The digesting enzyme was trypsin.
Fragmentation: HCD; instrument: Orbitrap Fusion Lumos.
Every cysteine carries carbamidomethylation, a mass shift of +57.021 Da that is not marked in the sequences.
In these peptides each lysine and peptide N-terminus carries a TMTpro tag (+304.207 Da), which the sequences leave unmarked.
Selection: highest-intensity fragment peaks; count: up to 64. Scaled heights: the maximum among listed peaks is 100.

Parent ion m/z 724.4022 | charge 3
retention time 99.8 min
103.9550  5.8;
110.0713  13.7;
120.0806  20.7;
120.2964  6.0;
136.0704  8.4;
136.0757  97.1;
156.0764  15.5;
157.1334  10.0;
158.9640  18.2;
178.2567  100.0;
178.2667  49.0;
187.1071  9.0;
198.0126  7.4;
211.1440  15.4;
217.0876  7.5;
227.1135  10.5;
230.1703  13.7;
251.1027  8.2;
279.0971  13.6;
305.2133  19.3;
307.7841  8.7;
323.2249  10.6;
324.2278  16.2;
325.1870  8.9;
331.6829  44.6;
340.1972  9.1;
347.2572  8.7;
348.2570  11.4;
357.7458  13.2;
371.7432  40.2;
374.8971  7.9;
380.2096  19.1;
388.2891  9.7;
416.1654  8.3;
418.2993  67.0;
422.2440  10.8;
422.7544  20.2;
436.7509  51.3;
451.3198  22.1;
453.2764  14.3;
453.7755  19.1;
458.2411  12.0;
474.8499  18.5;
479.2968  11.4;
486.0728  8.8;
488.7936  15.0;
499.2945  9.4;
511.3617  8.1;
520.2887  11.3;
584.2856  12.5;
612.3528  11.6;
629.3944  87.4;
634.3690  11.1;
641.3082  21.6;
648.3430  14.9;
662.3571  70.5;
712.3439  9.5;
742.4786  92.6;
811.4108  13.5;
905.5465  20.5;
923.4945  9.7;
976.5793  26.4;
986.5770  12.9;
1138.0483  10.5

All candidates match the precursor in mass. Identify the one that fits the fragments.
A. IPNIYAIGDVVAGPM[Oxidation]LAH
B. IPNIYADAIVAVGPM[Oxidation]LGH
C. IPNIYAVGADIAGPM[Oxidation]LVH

Answer A: IPNIYAIGDVVAGPM[Oxidation]LAH.

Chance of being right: 0.90
Alternatives: IPNIYAIGDVVAGP[Oxidation]MLAH (confidence 0.05)
Assigned peaks (first sequence):
136.0757  imm Y
742.4786  b4
629.3944  b3
418.2993  b1
976.5793  b6
641.3082  y6
905.5465  b5
305.2133  whole tag
156.0764  y1
648.3430  y7-CH4SO
110.0713  imm H
811.4108  y8
584.2856  y5
520.2887  y5-CH4SO
227.1135  y2
712.3439  y7
340.1972  y3
325.1870  internal PNI